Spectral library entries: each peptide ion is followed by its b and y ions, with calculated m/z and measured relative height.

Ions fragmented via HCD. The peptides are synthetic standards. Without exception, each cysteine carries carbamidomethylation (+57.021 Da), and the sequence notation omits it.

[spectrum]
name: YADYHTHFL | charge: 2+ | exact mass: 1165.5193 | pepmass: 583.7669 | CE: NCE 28
{1003.4632, 45%} y(8)
{932.4261, 100%} y(7)
{888.3635, 54%} b(7)
{817.3992, 31%} y(6)
{518.2196, 41%} b(8)^2
{517.2769, 21%} y(4)
{502.2352, 52%} y(8)^2
{466.7167, 44%} y(7)^2
{444.6854, 38%} b(7)^2
{416.2292, 27%} y(3)
{409.2032, 14%} y(6)^2
{350.1347, 43%} b(3)
{279.1703, 62%} y(2)
{235.1077, 48%} b(2)
{132.1019, 19%} y(1)

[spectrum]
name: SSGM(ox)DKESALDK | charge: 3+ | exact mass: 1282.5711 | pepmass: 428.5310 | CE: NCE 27
{905.4575, 6%} y(8)
{790.4305, 6%} y(7)
{751.2927, 2%} b(7)
{662.3356, 11%} y(6)
{598.7768, 82%} y(11)^2
{555.2608, 100%} y(10)^2
{533.2930, 14%} y(5)
{526.7501, 8%} y(9)^2
{453.2324, 6%} y(8)^2
{446.2609, 7%} y(4)
{395.7189, 3%} y(7)^2
{375.2238, 8%} y(3)
{262.1397, 17%} y(2)
{175.0713, 20%} b(2)
{147.1128, 18%} y(1)

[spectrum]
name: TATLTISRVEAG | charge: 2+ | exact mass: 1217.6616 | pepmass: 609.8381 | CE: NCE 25
{1117.6212, 1%} y(11)
{1072.5997, 17%} b(10)
{1046.5841, 28%} y(10)
{945.5364, 29%} y(9)
{943.5571, 16%} b(9)
{844.4887, 9%} b(8)
{832.4523, 100%} y(8)
{731.4046, 49%} y(7)
{688.3876, 1%} b(7)
{618.3206, 57%} y(6)
{572.3220, 9%} b(11)^2
{536.8035, 18%} b(10)^2
{531.2885, 13%} y(5)
{523.7957, 9%} y(10)^2
{488.2715, 11%} b(5)
{473.2718, 2%} y(9)^2
{472.2822, 4%} b(9)^2
{422.7480, 7%} b(8)^2
{416.7298, 3%} y(8)^2
{387.2238, 11%} b(4)
{375.1874, 4%} y(4)
{276.1190, 6%} y(3)
{274.1397, 32%} b(3)
{173.0921, 31%} b(2)
{147.0764, 16%} y(2)